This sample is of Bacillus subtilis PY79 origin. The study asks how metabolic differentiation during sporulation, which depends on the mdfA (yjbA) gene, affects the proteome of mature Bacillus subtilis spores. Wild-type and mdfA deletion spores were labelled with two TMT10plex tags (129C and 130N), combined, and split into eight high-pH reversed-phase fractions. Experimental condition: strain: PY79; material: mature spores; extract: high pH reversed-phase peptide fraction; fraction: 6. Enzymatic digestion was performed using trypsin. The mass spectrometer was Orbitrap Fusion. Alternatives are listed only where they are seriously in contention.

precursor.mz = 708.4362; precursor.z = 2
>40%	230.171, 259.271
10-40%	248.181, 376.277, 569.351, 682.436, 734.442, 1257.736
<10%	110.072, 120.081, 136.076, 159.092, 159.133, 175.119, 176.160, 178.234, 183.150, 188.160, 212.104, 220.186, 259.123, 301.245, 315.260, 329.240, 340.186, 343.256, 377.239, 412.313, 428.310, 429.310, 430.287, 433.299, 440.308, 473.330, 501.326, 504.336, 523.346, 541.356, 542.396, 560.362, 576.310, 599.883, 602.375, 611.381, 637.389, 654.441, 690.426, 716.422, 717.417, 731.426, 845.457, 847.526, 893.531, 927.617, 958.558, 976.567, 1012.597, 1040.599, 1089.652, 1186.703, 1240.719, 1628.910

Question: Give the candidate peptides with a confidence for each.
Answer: {"[TMT6plex]-PIELPNFK[TMT6plex]": "99%"}

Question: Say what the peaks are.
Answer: 120.081 (imm(F)) | 230.171 (cleaved tag) | 340.186 (int(ELP)) | 376.277 (y1) | 412.313 (a2) | 440.308 (b2) | 523.346 (y2) | 541.356 (a3) | 569.351 (b3) | 637.389 (y3) | 654.441 (a4) | 682.436 (b4) | 717.417 (y4-NH3) | 734.442 (y4) | 847.526 (y5) | 893.531 (b6) | 958.558 (y6-H2O) | 976.567 (y6) | 1040.599 (b7) | 1089.652 (y7)

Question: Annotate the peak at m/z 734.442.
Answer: mz=734.442; ion=y4; description=the last 4 residues (PNFK), charge 1+